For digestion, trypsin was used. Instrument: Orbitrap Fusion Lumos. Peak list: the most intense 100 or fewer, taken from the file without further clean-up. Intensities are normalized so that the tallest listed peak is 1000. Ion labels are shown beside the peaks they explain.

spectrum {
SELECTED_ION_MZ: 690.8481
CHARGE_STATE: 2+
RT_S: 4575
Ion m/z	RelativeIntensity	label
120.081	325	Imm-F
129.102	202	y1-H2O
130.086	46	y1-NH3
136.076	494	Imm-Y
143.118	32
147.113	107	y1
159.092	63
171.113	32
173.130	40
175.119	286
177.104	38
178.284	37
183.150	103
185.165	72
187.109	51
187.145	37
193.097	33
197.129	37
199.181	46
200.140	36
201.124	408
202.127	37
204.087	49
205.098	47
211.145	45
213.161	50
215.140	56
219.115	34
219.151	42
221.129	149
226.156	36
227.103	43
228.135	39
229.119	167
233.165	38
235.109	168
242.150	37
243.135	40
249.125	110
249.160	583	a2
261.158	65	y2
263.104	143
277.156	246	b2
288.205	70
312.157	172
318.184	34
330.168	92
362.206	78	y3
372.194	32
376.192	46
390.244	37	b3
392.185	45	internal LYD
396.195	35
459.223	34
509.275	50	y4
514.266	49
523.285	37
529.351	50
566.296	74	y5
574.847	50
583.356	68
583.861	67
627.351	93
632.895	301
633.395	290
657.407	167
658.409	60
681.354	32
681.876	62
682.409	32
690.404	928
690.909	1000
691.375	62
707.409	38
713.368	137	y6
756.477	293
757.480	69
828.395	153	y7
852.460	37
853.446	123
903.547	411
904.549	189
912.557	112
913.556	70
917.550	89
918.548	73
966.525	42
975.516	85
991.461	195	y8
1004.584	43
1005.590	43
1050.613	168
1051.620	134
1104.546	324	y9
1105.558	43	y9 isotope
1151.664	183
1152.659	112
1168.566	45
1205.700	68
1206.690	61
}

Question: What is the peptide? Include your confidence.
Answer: YILYDFGFTNK (99%)

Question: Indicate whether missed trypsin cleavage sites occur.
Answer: None.

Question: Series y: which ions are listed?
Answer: y1, y2, y3, y4, y5, y6, y7, y8 and y9.

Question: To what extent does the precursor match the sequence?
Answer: Taking 690.8454 as the calculated m/z, the error equals +4.0 ppm.

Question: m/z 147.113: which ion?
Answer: The annotation at m/z 147.113 is y1, which stands for the last residue (K), charge 1+.